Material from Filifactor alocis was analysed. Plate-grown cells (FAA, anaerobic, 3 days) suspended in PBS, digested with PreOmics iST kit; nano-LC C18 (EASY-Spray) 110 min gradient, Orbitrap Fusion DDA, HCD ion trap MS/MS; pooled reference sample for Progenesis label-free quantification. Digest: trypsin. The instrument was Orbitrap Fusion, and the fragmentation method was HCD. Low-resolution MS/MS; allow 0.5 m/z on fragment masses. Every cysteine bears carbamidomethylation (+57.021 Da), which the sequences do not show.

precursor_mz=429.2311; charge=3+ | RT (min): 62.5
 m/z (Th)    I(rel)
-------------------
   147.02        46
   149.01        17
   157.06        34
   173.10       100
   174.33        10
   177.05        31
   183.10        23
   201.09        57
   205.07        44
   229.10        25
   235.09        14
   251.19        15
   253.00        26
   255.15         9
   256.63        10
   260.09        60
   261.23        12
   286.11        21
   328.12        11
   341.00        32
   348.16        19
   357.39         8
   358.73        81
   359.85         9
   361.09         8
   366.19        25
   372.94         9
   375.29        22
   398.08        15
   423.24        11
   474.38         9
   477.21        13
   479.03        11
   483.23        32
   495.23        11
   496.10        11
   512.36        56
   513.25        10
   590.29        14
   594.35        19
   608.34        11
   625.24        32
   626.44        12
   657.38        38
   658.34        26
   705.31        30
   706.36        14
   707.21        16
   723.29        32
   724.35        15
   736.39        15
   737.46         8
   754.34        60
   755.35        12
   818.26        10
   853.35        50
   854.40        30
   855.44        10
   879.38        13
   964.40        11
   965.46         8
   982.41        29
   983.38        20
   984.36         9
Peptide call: FGVEVELHDLK [0.99]
Modifications: none
Error: +0.1 ppm
Intensity explained: 37%
Backbone bonds with an ion: 9 of 10
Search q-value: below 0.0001
From protein: Translation elongation factor G (HMPREF0389_01086, D6GQW0)
Location: 437-447
Neutral mass: 1284.671 Da
Interpreted peaks: 147.02 y1; 177.05 a2; 205.07 b2; 256.63 y4^2; 260.09 y2; 286.11 b3-H2O; 375.29 y3; 423.24 p-H2O^3; 512.36 y4; 513.25 y4+i; 625.24 y5; 626.44 y5+i; 754.34 y6; 755.35 y6+i; 853.35 y7; 854.40 y7+i; 982.41 y8; 983.38 y8+i